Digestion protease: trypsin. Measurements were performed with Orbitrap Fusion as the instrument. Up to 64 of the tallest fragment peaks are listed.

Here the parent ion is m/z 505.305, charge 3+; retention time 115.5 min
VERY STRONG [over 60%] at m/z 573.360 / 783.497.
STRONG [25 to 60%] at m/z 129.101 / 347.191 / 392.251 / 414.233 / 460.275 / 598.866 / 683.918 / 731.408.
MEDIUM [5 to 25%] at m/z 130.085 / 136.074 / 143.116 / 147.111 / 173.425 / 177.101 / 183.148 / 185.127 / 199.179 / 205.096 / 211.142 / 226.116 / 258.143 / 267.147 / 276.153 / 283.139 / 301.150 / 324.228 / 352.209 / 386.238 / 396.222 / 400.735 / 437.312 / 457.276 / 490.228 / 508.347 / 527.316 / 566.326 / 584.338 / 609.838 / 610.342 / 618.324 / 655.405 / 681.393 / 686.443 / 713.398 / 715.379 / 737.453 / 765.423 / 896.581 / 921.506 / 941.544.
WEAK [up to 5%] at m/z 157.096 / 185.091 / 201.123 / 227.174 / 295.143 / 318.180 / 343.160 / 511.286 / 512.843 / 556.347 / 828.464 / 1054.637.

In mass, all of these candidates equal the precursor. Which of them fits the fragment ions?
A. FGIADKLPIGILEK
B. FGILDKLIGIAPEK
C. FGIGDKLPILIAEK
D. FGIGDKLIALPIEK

Candidate C. Totals of matched b and y ions: 7 for A, 7 for B, 21 for C and 14 for D.

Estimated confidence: very strong, 99%
What each peak is: 147.111 y1 | 276.153 y2 | 347.191 y3 | 460.275 y4 | 573.360 y5 | 686.443 y6 | 783.497 y7 | 392.251 y7²⁺ | 896.581 y8 | 512.843 y9²⁺ | 598.866 y11²⁺ | 655.405 y12²⁺ | 683.918 y13²⁺ | 205.096 b2 | 318.180 b3 | 490.228 b5 | 618.324 b6 | 731.408 b7 | 828.464 b8 | 941.544 b9 | 1054.637 b10 | 129.101 y1-H2O | 130.085 y1-NH3 | 258.143 y2-H2O | 301.150 b6-NH3²⁺ | 713.398 b7-H2O | 177.101 a2 | 183.148 int(LP-CO) | 185.127 int(IA) | 199.179 int(IL-CO) | 211.142 int(LP) | 227.174 int(IL) | 324.228 int(LPI) | 343.160 int(GIGD) | 414.233 int(IGDK) | 437.312 int(LPIL) | 508.347 int(PILIA)